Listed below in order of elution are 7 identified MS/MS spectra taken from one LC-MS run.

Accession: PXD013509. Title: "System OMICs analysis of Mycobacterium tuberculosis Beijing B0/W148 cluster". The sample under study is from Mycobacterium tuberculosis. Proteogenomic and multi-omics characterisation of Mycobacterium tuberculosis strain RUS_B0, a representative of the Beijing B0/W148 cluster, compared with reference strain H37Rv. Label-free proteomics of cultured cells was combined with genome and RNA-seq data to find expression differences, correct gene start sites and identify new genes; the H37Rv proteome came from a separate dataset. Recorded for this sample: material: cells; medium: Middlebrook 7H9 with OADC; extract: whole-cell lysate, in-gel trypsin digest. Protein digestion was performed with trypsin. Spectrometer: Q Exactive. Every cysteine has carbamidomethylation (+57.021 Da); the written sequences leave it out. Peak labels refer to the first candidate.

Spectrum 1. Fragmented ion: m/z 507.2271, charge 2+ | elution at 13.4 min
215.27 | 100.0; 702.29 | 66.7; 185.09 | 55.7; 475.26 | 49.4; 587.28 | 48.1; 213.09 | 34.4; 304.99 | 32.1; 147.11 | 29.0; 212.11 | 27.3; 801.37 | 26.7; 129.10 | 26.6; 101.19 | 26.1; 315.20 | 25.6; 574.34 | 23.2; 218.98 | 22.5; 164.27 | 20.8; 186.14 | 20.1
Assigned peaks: 702.29 [y6]; 185.09 [a2]; 587.28 [y5]; 213.09 [b2]; 801.37 [y7]
Interpretation: DPVDSHMGR
Reliability: 90%

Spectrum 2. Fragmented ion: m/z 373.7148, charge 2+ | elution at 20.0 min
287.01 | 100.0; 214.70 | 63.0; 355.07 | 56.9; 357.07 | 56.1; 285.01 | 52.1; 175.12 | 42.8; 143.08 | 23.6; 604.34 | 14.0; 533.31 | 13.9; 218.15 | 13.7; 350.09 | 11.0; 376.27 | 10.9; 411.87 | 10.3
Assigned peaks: 143.08 [b2]; 604.34 [y6]; 533.31 [y5]; 218.15 [y2]
Interpretation: AAAALMAK
Reliability: 90%

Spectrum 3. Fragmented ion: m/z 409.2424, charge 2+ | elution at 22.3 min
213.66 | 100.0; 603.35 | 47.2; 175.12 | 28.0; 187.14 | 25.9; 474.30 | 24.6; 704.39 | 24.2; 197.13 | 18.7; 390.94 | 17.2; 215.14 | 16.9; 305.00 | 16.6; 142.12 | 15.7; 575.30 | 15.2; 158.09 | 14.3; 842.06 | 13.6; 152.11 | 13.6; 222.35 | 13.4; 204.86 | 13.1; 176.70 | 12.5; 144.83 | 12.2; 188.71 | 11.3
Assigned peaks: 603.35 [y5]; 175.12 [y1]; 187.14 [a2]; 474.30 [y4]; 704.39 [y6]; 197.13 [b2-H2O]; 215.14 [b2]; 158.09 [y1-NH3]
Interpretation: LTEVLSR
Reliability: 98%

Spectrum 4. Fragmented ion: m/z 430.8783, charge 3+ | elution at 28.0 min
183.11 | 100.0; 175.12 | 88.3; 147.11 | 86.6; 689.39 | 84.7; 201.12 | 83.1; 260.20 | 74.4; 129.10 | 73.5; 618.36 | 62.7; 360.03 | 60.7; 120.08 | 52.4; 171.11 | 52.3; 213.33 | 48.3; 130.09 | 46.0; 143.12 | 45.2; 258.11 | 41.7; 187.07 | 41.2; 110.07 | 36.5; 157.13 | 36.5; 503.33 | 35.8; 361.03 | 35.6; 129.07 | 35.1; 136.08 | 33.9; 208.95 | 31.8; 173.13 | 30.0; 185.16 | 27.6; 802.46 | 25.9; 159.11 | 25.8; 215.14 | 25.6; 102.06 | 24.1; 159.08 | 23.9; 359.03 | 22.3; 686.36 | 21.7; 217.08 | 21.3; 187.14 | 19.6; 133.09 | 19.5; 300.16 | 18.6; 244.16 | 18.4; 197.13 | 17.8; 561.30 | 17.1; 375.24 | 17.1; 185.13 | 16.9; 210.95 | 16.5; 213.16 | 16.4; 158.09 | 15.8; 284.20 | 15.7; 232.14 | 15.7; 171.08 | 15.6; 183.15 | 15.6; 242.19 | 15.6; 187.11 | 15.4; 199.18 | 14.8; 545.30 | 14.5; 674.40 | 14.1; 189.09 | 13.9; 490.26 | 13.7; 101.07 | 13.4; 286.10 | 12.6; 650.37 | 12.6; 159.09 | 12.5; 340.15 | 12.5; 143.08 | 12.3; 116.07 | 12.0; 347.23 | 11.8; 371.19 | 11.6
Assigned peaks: 147.11 [y1]; 129.10 [y1-H2O]; 130.09 [y1-NH3]; 110.07 [Imm-H]; 159.11 [a2]; 686.36 [y6]; 187.11 [b2]; 347.23 [y3]
Interpretation: VSTDAMMAHLSK
Reliability: 90%

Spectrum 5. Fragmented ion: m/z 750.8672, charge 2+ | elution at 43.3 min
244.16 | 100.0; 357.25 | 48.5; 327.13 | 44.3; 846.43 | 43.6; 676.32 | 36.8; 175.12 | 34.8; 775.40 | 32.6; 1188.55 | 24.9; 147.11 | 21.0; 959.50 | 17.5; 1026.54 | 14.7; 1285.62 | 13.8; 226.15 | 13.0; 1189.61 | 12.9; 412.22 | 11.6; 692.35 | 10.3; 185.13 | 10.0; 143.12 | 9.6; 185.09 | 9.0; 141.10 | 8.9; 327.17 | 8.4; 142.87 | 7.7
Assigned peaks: 327.13 [int PGGD]; 846.43 [y8]; 676.32 [y6]; 175.12 [y1]; 775.40 [y7]; 1188.55 [y12]; 959.50 [y9]; 1285.62 [y13]
Interpretation: GASPGGDLAVSEDAVR
Reliability: 90%

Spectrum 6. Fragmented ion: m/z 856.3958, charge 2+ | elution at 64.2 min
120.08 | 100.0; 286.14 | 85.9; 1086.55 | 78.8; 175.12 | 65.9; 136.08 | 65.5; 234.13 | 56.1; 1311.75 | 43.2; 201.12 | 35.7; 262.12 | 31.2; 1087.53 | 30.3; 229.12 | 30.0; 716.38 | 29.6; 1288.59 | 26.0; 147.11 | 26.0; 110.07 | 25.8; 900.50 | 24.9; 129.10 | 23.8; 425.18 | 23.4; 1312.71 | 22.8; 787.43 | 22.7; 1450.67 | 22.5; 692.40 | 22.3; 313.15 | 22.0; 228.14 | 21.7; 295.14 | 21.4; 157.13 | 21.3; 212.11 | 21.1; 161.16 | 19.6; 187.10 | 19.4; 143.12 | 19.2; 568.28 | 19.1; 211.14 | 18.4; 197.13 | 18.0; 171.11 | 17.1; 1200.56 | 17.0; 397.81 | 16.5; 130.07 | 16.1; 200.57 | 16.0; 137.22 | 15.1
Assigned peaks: 120.08 [Imm-F]; 1086.55 [y10]; 175.12 [y1]; 136.08 [Imm-Y]; 234.13 [a2]; 262.12 [b2]; 425.18 [b3]; 1450.67 [y13]; 1200.56 [y11]
Interpretation: NFYSNPGFSFTGFAR
Reliability: 90%

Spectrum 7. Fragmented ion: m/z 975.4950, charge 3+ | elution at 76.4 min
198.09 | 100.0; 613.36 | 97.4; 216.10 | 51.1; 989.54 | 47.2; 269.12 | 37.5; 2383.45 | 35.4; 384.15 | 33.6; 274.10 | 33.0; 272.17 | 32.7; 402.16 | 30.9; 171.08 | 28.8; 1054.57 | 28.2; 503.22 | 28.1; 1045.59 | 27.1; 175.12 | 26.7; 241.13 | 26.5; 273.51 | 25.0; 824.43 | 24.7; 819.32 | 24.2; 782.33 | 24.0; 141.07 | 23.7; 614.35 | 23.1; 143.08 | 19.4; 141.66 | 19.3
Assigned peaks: 198.09 [b3-H2O]; 613.36 [y5]; 216.10 [b3]; 989.54 [y19^2]; 269.12 [b4-H2O]; 384.15 [b5-H2O]; 274.10 [int SAD]; 272.17 [y2]; 402.16 [b5]; 503.22 [b6]; 175.12 [y1]; 824.43 [y7-NH3]; 819.32 [b10]
Interpretation: AGSADTSGGDQPTLGVASLEVAVLDANRPR
Reliability: 90%